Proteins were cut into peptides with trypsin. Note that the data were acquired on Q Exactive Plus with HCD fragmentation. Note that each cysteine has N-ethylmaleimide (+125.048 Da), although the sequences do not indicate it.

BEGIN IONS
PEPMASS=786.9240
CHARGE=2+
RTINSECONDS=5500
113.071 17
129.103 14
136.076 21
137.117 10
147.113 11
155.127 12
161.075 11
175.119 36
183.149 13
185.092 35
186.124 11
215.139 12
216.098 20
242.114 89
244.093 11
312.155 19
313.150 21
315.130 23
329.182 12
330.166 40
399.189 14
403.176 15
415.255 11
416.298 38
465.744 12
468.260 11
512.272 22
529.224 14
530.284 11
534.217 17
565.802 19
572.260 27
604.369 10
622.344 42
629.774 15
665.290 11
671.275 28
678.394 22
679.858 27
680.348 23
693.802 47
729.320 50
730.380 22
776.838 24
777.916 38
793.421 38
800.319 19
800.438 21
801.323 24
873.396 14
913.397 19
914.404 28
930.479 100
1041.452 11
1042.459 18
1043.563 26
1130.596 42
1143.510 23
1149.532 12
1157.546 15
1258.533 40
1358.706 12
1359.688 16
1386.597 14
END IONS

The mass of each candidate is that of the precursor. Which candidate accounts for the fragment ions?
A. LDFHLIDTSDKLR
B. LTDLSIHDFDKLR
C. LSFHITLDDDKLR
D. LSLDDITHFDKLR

Answer: B, LTDLSIHDFDKLR.

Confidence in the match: 99%
Assignments:
- 175.119: y1+
- 215.139: b2+
- 312.155: b3-H2O+
- 330.166: b3+
- 416.298: y3+
- 465.744: y7++
- 512.272: b5-H2O+
- 530.284: b5+
- 565.802: y9++
- 622.344: y10++
- 678.394: y5+
- 679.858: y11++
- 730.380: y12++
- 777.916: parent-H2O++
- 793.421: y6+
- 930.479: y7+
- 1043.563: y8+
- 1130.596: y9+
- 1157.546: b10+
- 1358.706: y11+